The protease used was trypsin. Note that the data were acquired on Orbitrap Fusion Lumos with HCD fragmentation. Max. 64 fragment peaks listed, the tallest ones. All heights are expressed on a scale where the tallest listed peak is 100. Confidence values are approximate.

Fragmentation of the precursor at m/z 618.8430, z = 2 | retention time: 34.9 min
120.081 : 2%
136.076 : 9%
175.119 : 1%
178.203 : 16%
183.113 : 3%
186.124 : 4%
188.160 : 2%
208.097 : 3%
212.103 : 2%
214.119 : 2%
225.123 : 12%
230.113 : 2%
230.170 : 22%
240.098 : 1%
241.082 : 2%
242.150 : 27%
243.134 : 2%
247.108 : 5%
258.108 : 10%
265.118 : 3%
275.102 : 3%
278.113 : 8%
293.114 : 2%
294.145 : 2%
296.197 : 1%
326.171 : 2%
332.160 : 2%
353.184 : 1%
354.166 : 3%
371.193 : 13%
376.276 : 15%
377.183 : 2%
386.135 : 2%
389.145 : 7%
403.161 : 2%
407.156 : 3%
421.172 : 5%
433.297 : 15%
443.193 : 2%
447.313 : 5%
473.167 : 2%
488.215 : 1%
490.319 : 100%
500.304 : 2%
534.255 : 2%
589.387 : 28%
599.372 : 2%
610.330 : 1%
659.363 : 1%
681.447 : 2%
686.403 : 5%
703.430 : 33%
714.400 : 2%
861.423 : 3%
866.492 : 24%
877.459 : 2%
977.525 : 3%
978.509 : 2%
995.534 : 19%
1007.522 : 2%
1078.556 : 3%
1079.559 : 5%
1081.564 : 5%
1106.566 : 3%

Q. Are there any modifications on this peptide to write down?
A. Reportable modification: yes; a TMT 6/10/11-plex tag on K9.

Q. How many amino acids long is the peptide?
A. 9 amino acid residues.

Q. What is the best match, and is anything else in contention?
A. LQEYNVGGK(+229.16)
Confidence in the match: 99%

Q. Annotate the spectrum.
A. 136.076 is Imm-Y, 186.124 is internal NV-CO, 214.119 is internal NV, 225.123 is b2-NH3, 230.113 is internal QE-CO, 230.170 is intact tag, 240.098 is internal QE-H2O, 242.150 is b2, 258.108 is internal QE, 265.118 is internal EY-CO, 275.102 is internal EY-H2O, 278.113 is internal YN, 293.114 is internal EY, 353.184 is b3-H2O, 354.166 is b3-NH3, 371.193 is b3, 376.276 is y1, 377.183 is internal YNV, 389.145 is internal EYN-H2O, 403.161 is internal QEY-H2O, 407.156 is internal EYN, 421.172 is internal QEY, 433.297 is y2, 490.319 is y3, 534.255 is b4, 589.387 is y4, 610.330 is precursor-NH3 2+, 686.403 is y5-NH3, 703.430 is y5, 866.492 is y6, 977.525 is y7-H2O, 978.509 is y7-NH3, 995.534 is y7, 1106.566 is y8-NH3

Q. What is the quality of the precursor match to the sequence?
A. By calculation the m/z is 618.8429, which means an error of +0.1 ppm.